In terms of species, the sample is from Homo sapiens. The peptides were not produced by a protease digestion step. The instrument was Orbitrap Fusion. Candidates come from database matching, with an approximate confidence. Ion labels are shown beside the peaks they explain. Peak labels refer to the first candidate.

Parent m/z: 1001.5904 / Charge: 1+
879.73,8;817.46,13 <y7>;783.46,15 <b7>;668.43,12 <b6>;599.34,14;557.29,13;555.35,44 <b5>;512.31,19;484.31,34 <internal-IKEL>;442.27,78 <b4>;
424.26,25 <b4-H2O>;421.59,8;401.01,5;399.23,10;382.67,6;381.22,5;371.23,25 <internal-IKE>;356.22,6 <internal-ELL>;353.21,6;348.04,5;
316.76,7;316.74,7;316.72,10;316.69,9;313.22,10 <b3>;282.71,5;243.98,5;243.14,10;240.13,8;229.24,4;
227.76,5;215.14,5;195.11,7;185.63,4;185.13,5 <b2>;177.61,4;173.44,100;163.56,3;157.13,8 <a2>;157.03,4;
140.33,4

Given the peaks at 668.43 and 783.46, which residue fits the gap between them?
The distance between the peaks is 115.03, which fits the residue mass of aspartate (D), 115.03.

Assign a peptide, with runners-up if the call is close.
AIKELLDTV 99%

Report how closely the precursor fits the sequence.
Compared with the calculated m/z (1001.5877), the error amounts to +2.7 ppm.

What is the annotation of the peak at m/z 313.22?
The peak at m/z 313.22 is the ion b3, which here means the first 3 residues (AIK), charge 1+.